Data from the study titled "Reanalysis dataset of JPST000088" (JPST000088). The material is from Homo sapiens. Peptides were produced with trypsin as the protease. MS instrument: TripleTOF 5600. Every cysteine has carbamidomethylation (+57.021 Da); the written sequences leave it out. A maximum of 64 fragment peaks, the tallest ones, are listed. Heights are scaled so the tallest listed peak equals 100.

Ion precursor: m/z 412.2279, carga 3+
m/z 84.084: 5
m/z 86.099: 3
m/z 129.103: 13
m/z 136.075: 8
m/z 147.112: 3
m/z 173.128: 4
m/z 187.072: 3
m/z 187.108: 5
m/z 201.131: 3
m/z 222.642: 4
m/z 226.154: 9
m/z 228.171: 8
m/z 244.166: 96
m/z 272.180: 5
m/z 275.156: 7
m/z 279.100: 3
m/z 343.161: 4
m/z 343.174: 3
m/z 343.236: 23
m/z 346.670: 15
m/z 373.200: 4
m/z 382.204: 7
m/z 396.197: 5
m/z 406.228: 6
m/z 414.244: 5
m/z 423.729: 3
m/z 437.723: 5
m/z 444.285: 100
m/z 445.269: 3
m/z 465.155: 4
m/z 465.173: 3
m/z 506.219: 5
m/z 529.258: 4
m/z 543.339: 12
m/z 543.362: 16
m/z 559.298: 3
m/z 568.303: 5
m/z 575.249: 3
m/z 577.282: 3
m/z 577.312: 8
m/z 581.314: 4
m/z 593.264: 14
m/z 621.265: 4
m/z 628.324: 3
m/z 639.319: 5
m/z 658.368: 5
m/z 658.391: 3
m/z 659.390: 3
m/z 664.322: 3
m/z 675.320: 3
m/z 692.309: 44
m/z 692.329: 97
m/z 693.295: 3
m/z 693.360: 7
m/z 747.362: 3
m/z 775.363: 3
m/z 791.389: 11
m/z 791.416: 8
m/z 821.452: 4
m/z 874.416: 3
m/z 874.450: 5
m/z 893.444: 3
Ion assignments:
m/z 129.103: y1-H2O
m/z 136.075: immonium Y
m/z 147.112: y1
m/z 187.072: int GE
m/z 222.642: y4(2+)
m/z 226.154: y2-H2O
m/z 228.171: b2
m/z 244.166: y2
m/z 272.180: y5(2+)
m/z 343.236: y3
m/z 346.670: b6(2+)
m/z 396.197: b7(2+)
m/z 406.228: prec-H2O(3+)
m/z 437.723: b8-H2O(2+)
m/z 444.285: y4
m/z 543.339: y5
m/z 559.298: b5-H2O
m/z 568.303: y10(2+)
m/z 658.368: y6
m/z 692.329: b6
m/z 791.389: b7
m/z 821.452: y7
m/z 874.416: b8-H2O
Peptide call: VKGEYDVTVPK
Chance of being right: 0.99
Modified residues: none; Molecular formula: C56H91N13O18; Calculated monoisotopic mass: 1233.6605 Da; Mass error: +1.1 ppm; Matched intensity: 66%; Bond coverage: 9 of 10; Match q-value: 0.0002; From protein: Neuroblast differentiation-associated protein AHNAK (AHNAK, Q09666); Position in protein: 711-721; Protein's organism: Homo sapiens; Precursor neutral mass: 1233.662 Da